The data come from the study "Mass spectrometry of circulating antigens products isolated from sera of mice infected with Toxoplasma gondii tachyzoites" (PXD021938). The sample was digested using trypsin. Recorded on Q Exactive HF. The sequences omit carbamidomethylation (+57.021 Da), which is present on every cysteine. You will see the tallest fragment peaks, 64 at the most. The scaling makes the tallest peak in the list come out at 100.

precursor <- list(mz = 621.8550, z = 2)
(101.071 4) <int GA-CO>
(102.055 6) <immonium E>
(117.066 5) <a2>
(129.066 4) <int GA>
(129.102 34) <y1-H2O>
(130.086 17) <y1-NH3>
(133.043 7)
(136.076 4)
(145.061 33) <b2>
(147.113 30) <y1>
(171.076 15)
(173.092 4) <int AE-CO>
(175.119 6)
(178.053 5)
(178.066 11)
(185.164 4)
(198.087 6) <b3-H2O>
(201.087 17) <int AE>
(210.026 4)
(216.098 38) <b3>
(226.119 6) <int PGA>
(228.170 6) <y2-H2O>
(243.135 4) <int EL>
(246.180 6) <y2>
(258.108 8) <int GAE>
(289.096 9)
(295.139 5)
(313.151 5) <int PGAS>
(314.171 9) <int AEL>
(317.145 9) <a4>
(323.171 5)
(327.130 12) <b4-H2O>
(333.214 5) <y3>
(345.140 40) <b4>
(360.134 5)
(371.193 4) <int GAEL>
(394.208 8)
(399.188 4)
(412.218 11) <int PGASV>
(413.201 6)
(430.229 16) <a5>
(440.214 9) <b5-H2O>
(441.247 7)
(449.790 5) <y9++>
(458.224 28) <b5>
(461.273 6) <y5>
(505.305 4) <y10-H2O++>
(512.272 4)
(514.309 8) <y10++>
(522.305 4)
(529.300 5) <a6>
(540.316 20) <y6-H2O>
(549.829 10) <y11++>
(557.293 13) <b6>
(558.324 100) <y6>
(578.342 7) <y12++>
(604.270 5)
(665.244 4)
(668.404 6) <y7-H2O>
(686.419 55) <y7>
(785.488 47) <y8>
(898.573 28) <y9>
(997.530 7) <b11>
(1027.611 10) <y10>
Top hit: SGAELVKPGASVK
Est. probability: 99%
Next best: none
PTMs: none
Error: -2.0 ppm
Bond coverage: 11 of 12
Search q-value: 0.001
Measured neutral mass: 1241.695 Da
Order taken from the database: G9-A10